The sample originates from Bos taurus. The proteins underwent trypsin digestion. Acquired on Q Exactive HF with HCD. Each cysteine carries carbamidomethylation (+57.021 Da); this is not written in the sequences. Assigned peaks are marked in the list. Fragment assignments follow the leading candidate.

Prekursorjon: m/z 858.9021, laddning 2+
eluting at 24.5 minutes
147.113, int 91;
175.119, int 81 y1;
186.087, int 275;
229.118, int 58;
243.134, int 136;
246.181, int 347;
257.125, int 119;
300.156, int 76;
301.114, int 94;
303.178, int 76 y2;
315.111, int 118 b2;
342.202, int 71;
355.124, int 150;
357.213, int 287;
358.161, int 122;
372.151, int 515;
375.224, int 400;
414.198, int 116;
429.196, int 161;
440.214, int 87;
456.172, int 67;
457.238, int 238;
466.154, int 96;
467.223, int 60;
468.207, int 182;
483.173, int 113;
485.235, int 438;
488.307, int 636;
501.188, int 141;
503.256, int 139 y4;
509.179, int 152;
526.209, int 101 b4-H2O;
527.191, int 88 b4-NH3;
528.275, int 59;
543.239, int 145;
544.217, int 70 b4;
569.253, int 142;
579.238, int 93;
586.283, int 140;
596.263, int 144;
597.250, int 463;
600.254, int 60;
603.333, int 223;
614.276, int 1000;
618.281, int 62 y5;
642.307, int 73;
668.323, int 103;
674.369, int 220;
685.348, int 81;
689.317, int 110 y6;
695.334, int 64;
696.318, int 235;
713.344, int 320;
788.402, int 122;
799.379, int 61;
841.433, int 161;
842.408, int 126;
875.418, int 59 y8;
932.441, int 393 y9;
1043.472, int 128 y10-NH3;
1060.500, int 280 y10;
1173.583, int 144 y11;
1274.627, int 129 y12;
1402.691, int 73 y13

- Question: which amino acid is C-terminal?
  Arginine, R.

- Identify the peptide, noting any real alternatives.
  1) [Delta:H(2)C(2)]-QCQTLQGSVADAEQR, 90%